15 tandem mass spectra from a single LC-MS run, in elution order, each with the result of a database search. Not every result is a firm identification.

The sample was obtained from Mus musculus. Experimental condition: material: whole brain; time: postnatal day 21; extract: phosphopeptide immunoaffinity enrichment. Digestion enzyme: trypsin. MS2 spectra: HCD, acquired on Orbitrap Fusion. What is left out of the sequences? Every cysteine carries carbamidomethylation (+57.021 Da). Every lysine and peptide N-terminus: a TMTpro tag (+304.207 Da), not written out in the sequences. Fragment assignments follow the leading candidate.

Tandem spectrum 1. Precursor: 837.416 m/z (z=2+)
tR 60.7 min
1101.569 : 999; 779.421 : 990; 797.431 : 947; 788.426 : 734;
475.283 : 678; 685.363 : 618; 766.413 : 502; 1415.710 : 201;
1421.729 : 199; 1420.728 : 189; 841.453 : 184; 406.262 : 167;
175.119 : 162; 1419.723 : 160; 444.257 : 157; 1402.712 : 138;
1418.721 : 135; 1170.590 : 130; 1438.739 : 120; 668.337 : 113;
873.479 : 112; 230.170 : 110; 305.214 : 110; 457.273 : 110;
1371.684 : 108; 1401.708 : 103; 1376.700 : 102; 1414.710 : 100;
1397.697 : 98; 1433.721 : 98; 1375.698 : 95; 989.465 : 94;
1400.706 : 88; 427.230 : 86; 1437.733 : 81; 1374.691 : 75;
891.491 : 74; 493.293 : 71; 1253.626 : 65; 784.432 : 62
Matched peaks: 175.119: y1+; 444.257: y4+; 685.363: y7+; 784.432: y8+; 841.453: y9+; 1101.569: y11+; 406.262: b1+; 989.465: b6+; 427.230: y4-NH3+; 668.337: y7-NH3+; 1170.590: y12-H3PO4+; 475.283: b2-H3PO4+; 891.491: b6-H3PO4+; 788.426: p-H3PO4++; 305.214: tag ion
Likeliest peptide: TS(+79.97)PYGVPGSPATR
Est. probability: 99%
Cleavages seen: 7 of 12 | Order not fixed by the main ion series: P3-Y4, P7-S9, P10-T12

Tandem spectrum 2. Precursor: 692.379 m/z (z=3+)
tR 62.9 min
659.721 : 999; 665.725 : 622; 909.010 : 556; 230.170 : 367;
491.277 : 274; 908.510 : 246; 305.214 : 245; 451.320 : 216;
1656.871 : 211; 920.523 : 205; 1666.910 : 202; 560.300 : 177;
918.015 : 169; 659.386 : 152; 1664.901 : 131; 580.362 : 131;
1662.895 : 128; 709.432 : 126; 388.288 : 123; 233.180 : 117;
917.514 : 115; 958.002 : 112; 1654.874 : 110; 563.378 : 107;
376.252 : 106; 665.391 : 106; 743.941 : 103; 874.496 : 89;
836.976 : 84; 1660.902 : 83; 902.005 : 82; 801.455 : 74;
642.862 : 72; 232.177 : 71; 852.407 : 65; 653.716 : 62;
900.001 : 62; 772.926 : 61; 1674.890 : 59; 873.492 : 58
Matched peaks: 451.320: y1+; 580.362: y2+; 563.378: y4++; 709.432: y6++; 376.252: b1+; 491.277: b2+; 743.941: y7-H3PO4++; 801.455: y8-H3PO4++; 560.300: b3-H3PO4+; 852.407: b5-H3PO4+; 642.862: b6-H3PO4++; 659.721: p-H3PO4+++; 305.214: tag ion
Likeliest peptide: ADS(+79.97)YEKLEK
Est. probability: 99%
Cleavages seen: 6 of 8 | Order not fixed by the main ion series: Y4-E5, K6-L7

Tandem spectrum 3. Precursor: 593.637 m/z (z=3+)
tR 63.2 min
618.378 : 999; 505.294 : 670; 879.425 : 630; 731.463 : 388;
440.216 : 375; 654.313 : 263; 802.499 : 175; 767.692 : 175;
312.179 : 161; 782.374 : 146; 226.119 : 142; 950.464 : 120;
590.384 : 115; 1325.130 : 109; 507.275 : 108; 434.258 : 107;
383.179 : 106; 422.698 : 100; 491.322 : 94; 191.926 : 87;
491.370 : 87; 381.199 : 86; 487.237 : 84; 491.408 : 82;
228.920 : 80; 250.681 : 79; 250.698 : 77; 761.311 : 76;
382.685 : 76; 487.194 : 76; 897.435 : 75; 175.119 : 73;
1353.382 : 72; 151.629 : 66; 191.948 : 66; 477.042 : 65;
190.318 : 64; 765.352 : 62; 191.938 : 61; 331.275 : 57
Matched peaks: 175.119: y1+; 312.179: y2+; 434.258: b1+; 505.294: b2+; 618.378: b3+; 731.463: b4+; 802.499: b5+; 381.199: y3-H3PO4+; 654.313: y5-H3PO4+; 782.374: y6-H3PO4+; 879.425: y7-H3PO4+; 440.216: y7-H3PO4++; 950.464: y8-H3PO4+; 590.384: a3+; 226.119: PQ internal
Likeliest peptide: EAILAPQCLS(+79.97)HR
Est. probability: 99%
Cleavages seen: 7 of 11 | Order not fixed by the main ion series: P6-S10

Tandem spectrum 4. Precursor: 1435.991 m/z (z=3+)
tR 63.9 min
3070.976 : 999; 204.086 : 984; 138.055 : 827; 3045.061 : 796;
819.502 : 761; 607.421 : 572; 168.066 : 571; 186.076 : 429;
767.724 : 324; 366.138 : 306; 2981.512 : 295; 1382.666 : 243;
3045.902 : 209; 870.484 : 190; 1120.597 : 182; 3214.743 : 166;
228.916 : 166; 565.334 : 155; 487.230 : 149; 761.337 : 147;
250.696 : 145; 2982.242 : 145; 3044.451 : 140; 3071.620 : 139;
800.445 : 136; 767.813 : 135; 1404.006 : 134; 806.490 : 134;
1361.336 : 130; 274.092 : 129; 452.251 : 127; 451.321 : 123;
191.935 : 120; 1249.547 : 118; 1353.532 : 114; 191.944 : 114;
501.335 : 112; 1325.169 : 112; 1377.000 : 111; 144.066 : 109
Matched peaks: 607.421: y2+; 819.502: y4+; 1120.597: y7+; 452.251: b1+; 565.334: b2+; 870.484: b5+; 1249.547: y20-H3PO4++; 501.335: b2-CH4SO+; 806.490: b5-CH4SO+
Likeliest peptide: M(+15.99)LPHAPGVQM(+15.99)QAIPEDAVHEDS(+79.97)GDEDGEDPDKR
Est. probability: 60%

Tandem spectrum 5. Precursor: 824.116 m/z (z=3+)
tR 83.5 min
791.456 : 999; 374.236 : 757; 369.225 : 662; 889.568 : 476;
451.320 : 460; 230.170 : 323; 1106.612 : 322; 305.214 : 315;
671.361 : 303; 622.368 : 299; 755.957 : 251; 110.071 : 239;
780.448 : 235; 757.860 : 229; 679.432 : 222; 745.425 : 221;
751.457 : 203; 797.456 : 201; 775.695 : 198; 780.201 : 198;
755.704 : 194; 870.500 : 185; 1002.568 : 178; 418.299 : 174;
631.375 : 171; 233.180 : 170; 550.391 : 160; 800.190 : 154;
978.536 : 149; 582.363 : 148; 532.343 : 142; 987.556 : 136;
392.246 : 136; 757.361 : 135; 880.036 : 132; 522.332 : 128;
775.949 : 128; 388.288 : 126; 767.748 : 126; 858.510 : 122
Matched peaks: 369.225: y3+; 522.332: y6++; 418.299: b1+; 532.343: b2+; 978.536: b12-NH3++; 1002.568: b13-H3PO4++; 791.456: p-H3PO4+++; 305.214: tag ion
Likeliest peptide: LNAT(+79.97)ASLEQDKIEPPR
Est. probability: 45%
Lower-ranked matches: LNATAS(+79.97)LEQDKIEPPR - 15%; GGLSPPGHSPGPPRTFPSAPPR - 5%

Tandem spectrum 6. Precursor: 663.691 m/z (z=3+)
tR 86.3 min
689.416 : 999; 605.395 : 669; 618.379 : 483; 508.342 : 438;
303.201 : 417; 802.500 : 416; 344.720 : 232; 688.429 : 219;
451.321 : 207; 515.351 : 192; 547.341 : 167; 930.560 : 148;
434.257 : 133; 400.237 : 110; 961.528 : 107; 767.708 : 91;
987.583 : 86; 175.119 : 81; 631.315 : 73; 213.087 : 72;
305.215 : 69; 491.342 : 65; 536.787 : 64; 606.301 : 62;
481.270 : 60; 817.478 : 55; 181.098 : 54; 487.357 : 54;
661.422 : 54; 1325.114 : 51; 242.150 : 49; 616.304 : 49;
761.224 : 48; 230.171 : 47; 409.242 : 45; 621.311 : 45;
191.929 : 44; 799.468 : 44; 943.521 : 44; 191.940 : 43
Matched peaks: 451.321: y1+; 508.342: y2+; 605.395: y3+; 303.201: y3++; 434.257: b1+; 547.341: b2+; 618.379: b3+; 689.416: b4+; 802.500: b5+; 930.560: b6+; 987.583: b7+; 688.429: y4-H3PO4+; 344.720: y4-H3PO4++; 817.478: y5-H3PO4+; 409.242: y5-H3PO4++; 961.528: y7-H3PO4+; 481.270: y7-H3PO4++; 661.422: a4+; 242.150: LQ internal; 305.215: tag ion
Likeliest peptide: ELAALQGSET(+79.97)PGK
Est. probability: 99%
Cleavages seen: 10 of 12 | Order not fixed by the main ion series: S8-T10

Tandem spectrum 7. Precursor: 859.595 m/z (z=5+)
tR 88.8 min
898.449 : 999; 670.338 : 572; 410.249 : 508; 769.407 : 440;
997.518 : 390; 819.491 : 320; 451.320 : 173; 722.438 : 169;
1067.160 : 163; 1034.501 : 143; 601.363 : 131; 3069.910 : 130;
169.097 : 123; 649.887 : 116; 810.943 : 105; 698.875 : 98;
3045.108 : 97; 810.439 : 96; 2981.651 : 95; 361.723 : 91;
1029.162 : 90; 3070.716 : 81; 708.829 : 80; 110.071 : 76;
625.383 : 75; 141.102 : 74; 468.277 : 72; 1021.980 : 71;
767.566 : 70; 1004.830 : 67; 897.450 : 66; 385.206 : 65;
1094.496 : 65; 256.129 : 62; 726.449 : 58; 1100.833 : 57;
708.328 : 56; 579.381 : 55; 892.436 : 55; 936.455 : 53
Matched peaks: 451.320: y1+; 579.381: y2+; 726.449: y3+; 698.875: y8++; 468.277: b1+; 670.338: b3+; 769.407: b4+; 898.449: b5+; 997.518: b6+; 601.363: y7-H3PO4++; 649.887: y8-H3PO4++; 892.436: y12-H3PO4++; 1021.980: y15-H3PO4++; 141.102: PA-CO internal; 169.097: PA internal; 256.129: PAS internal; 110.071: immonium H
Likeliest peptide: YSDVEVPASVTGHSFASDGDSGTCS(+79.97)PLRHS(+79.97)FQK
Est. probability: 80%
Lower-ranked matches: YSDVEVPASVTGHSFASDGDSGT(+79.97)CSPLRHS(+79.97)FQK - 5%
These differ only in where the modification sits.

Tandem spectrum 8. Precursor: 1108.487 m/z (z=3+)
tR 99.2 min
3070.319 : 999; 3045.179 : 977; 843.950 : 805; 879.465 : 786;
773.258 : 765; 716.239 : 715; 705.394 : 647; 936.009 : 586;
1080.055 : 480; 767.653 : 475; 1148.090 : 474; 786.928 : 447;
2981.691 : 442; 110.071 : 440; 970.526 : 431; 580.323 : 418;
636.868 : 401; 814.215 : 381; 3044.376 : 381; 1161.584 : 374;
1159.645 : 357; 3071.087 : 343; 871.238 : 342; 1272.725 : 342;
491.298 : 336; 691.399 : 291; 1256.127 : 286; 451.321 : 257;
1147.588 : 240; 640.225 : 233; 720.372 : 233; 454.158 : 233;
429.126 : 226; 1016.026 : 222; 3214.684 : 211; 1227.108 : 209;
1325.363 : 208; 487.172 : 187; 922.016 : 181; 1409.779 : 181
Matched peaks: 814.215: y7+; 871.238: y8+; 1159.645: b7+; 580.323: b7++; 1272.725: b8+; 636.868: b8++; 1409.779: b9+; 705.394: b9++; 786.928: b10++; 843.950: b11++; 879.465: b12++; 936.009: b13++; 1016.026: b14++; 1080.055: b15++; 1161.584: b16++; 1227.108: b17++; 716.239: y7-H3PO4+; 773.258: y8-H3PO4+; 110.071: immonium H
Likeliest peptide: RENQVVELHYNAICQYMGPGDS(+79.97)DED
Est. probability: 99%
Cleavages seen: 12 of 24 | Order not fixed by the main ion series: R1-E7, P19-D25

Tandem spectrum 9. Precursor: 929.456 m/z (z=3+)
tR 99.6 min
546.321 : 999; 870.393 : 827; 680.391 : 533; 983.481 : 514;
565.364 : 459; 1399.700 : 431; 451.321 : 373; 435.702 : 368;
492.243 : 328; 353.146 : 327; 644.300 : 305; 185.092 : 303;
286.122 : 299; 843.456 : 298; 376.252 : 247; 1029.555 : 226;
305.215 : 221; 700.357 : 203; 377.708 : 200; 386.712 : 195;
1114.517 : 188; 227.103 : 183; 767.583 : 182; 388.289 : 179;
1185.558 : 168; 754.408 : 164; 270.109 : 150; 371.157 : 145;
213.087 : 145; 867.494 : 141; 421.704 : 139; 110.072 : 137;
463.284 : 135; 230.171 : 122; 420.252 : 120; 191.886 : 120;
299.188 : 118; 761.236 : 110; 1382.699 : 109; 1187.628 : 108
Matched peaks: 451.321: y1+; 565.364: y2+; 680.391: y3+; 843.456: y4+; 1029.555: y6+; 1187.628: y8+; 1399.700: y10+; 700.357: y10++; 376.252: b1+; 463.284: b2+; 644.300: b3+; 870.393: b5+; 983.481: b6+; 1114.517: b7+; 1185.558: b8+; 546.321: b3-H3PO4+; 185.092: PD-CO internal; 213.087: PD internal; 227.103: PE internal; 270.109: PDG internal; 371.157: TPDG internal; 305.215: tag ion
Likeliest peptide: AST(+79.97)PEIMATTPDGTVSYDNK
Est. probability: 95%
Cleavages seen: 14 of 19 | Order not fixed by the main ion series: P4-E5, P11-D12, G13-T14, V15-S16

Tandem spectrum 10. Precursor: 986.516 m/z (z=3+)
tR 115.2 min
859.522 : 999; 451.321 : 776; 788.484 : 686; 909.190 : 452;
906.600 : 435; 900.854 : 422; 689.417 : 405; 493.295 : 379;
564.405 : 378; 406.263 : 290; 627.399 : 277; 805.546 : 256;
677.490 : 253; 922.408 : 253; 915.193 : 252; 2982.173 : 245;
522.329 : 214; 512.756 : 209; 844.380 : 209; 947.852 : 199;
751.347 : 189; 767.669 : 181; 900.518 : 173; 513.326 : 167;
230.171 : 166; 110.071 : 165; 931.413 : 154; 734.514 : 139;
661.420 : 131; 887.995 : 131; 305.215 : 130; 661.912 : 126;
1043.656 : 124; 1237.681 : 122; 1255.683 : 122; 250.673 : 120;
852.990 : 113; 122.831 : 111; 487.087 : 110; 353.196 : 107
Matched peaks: 451.321: y1+; 564.405: y2+; 677.490: y3+; 805.546: y4+; 906.600: y5+; 1043.656: y6+; 522.329: y6++; 627.399: y8++; 406.263: b1+; 493.295: b2+; 689.417: b4+; 788.484: b5+; 859.522: b6+; 513.326: y6-H2O++; 661.912: y9-H3PO4++; 1255.683: b10-H3PO4+; 661.420: a4+; 110.071: immonium H; 305.215: tag ion
Likeliest peptide: TSPVVAPTS(+79.97)EPSS(+79.97)PLHTQLLK
Est. probability: 50%
Lower-ranked matches: TSPVVAPTSEPS(+79.97)S(+79.97)PLHTQLLK - 30%; TSPVVAPT(+79.97)SEPSS(+79.97)PLHTQLLK - 20%
These differ only in where the modification sits.

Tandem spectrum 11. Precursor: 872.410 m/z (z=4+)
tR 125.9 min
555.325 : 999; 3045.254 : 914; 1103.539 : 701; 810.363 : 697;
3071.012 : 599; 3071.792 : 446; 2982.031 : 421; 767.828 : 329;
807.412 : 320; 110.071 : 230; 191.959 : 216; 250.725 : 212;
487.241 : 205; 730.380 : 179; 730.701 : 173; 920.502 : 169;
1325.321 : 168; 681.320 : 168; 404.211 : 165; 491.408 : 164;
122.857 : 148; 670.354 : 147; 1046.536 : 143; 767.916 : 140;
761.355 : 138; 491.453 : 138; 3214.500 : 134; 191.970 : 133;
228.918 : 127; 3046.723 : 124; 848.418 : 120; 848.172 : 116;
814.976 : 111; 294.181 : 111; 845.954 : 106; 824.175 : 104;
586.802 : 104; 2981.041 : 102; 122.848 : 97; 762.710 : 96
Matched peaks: 555.325: y5+; 670.354: y6+; 807.412: y7+; 404.211: y7++; 920.502: y8+; 845.954: y15++; 762.710: y20+++; 681.320: b3+; 810.363: b4+; 1103.539: b7-H3PO4+; 110.071: immonium H
Likeliest peptide: SCEEPLT(+79.97)PPPHS(+79.97)PTSMLQLIHDPVSPR
Est. probability: 85%
Cleavages seen: 8 of 26 | Order not fixed by the main ion series: S1-E3, P5-T7, P8-S12, P13-L19, P23-R27

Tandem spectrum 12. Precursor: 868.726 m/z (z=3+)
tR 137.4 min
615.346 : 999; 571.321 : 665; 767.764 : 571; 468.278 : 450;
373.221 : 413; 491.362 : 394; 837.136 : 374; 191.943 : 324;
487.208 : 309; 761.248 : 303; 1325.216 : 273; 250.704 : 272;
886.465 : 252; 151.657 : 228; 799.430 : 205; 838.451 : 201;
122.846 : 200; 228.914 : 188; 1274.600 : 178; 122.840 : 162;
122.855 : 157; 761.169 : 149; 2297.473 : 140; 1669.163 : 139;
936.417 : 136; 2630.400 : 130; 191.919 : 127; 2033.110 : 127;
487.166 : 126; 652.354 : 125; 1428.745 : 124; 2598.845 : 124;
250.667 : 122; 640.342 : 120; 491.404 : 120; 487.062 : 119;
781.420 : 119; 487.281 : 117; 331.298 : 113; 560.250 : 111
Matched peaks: 373.221: y3+; 571.321: y5+; 936.417: y8+; 468.278: b1+; 615.346: b2+; 799.430: b4+; 886.465: b5+; 1274.600: b8+; 640.342: y6-H3PO4+; 560.250: y10-H3PO4++; 781.420: b4-H2O+
Likeliest peptide: YFPSSCLDLNS(+79.97)PTS(+79.97)PTPTR
Est. probability: 98%
Cleavages seen: 8 of 18 | Order not fixed by the main ion series: P3-S4, C6-D8, L9-S11, P12-S14, P15-T16, P17-R19

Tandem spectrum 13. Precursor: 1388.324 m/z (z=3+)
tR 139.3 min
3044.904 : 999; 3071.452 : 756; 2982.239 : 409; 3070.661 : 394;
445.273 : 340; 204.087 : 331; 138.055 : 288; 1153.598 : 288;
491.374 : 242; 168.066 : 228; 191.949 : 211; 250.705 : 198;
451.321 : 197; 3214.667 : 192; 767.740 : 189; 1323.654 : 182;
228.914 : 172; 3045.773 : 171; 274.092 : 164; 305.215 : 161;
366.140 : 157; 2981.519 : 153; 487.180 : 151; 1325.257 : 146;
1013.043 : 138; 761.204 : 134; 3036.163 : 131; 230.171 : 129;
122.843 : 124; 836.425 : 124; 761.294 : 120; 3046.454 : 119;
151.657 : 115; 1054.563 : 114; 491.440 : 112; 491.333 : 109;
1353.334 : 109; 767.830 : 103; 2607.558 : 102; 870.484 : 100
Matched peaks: 451.321: y1+; 870.484: y10++; 1013.043: y13++; 1153.598: y16-H3PO4++; 445.273: b2-H3PO4+; 836.425: b5-H2O+; 305.215: tag ion
Likeliest peptide: AS(+79.97)PITNDGEDEFVPS(+79.97)DGLDKDEYAFSSGK
Est. probability: 40%
Lower-ranked matches: AS(+79.97)PITNDGEDEFVPSDGLDKDEYAFSS(+79.97)GK - 5%; AS(+79.97)PITNDGEDEFVPSDGLDKDEYAFS(+79.97)SGK - 5%; AS(+79.97)PIT(+79.97)NDGEDEFVPSDGLDKDEYAFSSGK - 5%
These differ only in where the modification sits.

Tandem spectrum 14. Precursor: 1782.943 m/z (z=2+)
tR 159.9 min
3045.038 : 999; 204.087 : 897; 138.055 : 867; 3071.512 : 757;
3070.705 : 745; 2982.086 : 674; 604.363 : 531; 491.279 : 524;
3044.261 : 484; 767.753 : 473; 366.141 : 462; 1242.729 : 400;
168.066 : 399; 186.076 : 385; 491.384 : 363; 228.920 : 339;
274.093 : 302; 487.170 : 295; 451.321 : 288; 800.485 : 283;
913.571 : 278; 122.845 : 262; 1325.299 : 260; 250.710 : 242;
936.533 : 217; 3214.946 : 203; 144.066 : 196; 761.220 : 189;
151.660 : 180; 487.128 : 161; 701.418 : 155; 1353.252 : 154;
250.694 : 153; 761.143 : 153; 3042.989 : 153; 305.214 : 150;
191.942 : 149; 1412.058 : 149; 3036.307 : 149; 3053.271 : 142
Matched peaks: 451.321: y1+; 936.533: y5+; 491.279: b2+; 604.363: b3+; 701.418: b4+; 800.485: b5+; 913.571: b6+; 1242.729: b9+; 305.214: tag ion
Likeliest peptide: ADLPVITIDPAS(+79.97)PQSPESVDLVNEELK
Est. probability: 45%
Lower-ranked matches: ADLPVITIDPASPQSPES(+79.97)VDLVNEELK - 25%; ADLPVITIDPASPQS(+79.97)PESVDLVNEELK - 20%
These differ only in where the modification sits.

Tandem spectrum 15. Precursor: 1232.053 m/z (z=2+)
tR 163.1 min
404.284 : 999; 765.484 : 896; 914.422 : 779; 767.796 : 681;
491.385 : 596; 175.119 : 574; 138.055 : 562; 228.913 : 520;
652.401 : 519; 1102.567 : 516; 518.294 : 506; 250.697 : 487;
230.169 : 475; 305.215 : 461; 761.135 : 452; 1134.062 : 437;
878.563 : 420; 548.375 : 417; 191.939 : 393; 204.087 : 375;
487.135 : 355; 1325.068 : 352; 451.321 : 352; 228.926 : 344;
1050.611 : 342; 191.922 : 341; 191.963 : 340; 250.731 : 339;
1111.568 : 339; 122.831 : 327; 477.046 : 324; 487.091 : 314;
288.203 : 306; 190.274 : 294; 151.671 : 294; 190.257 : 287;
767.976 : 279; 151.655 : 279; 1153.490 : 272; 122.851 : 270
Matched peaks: 175.119: y1+; 288.203: y2+; 518.294: y4+; 404.284: b1+; 652.401: b3+; 765.484: b4+; 878.563: b5+; 1050.611: b7+; 914.422: y8-H3PO4+; 305.215: tag ion
Likeliest peptide: VTFLIGDSM(+15.99)S(+79.97)PDS(+79.97)DTELR
Est. probability: 60%
Lower-ranked matches: VTFLIGDS(+79.97)M(+15.99)SPDS(+79.97)DTELR - 25%
These differ only in where the modification sits.